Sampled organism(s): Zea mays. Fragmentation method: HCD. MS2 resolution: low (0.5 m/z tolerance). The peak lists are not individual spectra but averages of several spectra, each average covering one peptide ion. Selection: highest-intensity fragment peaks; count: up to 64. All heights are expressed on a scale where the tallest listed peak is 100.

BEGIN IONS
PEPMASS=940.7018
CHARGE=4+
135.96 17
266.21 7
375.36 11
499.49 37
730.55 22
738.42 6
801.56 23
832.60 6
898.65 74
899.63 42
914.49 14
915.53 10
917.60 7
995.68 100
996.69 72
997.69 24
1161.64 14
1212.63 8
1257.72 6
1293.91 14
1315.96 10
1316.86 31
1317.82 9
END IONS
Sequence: QVM[Oxidation]EAMHAPVYFETYDVHGDMPTVPPAIIESIR
Reliability: 0.30
Other possibilities: QVMEAM[Oxidation]HAPVYFETYDVHGDMPTVPPAIIESIR (0.25); QVMEAMHAPVYFETYDVHGDM[Oxidation]PTVPPAIIESIR (0.05)
Too few site-determining ions to place the modification firmly.
Peaks accounted for, assuming the first: 375.36 [y3]; 730.55 [y6]; 801.56 [y7]; 898.65 [y8]; 899.63 [y8 iso1]; 914.49 [b8]; 915.53 [b8 iso1]; 917.60 [y24+++]; 995.68 [y9]; 996.69 [y9 iso1]; 1161.64 [y21-H2O++]; 1316.86 [y23-H2O++]